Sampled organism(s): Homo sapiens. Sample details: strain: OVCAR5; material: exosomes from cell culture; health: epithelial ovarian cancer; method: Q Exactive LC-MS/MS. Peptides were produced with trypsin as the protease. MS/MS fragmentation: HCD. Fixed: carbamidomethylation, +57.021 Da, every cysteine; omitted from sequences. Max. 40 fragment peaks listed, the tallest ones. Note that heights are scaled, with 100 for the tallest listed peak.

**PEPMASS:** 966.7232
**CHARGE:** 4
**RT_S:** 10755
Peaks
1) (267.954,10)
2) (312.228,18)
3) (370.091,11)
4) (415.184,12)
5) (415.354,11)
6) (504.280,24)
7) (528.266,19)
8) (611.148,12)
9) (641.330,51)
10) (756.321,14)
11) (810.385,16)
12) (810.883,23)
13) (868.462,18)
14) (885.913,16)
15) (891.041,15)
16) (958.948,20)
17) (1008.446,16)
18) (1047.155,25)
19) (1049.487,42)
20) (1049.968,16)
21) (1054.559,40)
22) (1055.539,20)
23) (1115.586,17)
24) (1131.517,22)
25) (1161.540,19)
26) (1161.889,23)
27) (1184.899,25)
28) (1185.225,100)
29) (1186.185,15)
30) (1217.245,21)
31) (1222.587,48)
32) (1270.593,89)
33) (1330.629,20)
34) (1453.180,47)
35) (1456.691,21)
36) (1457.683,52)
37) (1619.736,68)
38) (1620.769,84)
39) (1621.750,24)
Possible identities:
1. VVIADDLPHPFGLTQYSDYIYWTDWNLHSIER 90%
Chemical formula: C181H255N43O52; Monoisotopic mass: 3862.8631 Da; Share of listed intensity explained: 54%; Bonds covered: 11 of 31; Protein's organism: Homo sapiens; Observed mass: 3862.864 Da
Assignments:
ion	m/z
b3	312.228
internal-IADD	415.184
y4	504.280
y5	641.330
y12++	810.385
y12++ 13C	810.883
y7	868.462
y16++	1049.487
y8	1054.559
y29+++	1184.899
y29+++ 13C	1185.225
y30+++	1222.587
y10	1270.593
y21++	1330.629
y11	1456.691
y12	1619.736